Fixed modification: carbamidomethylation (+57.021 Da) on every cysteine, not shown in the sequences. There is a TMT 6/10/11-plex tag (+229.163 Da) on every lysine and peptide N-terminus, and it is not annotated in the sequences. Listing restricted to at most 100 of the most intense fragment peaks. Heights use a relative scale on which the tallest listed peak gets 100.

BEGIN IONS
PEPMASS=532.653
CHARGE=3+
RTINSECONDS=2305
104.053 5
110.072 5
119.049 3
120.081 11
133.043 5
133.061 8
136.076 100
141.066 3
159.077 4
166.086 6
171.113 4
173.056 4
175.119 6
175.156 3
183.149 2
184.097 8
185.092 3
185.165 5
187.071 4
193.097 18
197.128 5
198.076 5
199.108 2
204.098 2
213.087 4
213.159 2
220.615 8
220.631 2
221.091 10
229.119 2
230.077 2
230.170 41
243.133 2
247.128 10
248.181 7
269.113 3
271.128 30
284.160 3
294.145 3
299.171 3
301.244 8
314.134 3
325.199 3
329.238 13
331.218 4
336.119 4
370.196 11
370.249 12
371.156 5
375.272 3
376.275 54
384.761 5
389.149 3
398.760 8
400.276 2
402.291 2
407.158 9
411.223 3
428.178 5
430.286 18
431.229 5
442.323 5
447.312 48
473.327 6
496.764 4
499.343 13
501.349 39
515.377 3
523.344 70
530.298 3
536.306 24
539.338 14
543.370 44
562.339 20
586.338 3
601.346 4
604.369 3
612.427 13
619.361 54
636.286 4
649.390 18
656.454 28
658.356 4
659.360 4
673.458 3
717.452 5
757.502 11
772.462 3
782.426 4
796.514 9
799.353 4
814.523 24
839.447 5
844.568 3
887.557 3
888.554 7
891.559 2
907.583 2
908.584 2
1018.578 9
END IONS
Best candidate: TVLLTGYGDAK
Certainty: near certain, 99%
Modified residues: only the fixed ones; Molecular formula: C67[13C]8H124N14[15N]2O21; Share of listed intensity explained: 51%; Bond coverage: 10 of 10; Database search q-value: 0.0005; Residues whose order the peaks leave open: none
Explained peaks: immonium Y (136.076) | int. TG-18 (141.066) | int. TG (159.077) | int. GD (173.056) | int. VL-28 (185.165) | int. DA (187.071) | int. GY-28 (193.097) | int. VL (213.159) | int. GY (221.091) | cleaved tag (230.170) | b1 (331.218) | int. YGD (336.119) | y1 (376.275) | a2 (402.291) | int. YGDA (407.158) | y6-18^2 (411.223) | b2 (430.286) | y2 (447.312) | a3 (515.377) | b3 (543.370) | y3 (562.339) | y4-18 (601.346) | y4 (619.361) | b4 (656.454) | b5 (757.502) | y5 (782.426) | b6-18 (796.514) | b6 (814.523) | y6 (839.447)

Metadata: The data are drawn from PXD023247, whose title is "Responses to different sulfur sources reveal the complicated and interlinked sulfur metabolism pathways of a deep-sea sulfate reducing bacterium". The sample analysed here came from Oceanidesulfovibrio marinus. Experimental condition: run type: fraction series; strain: CS1; material: cells. The enzyme used for digestion was trypsin. Instrument = Q Exactive Plus; fragmentation = HCD.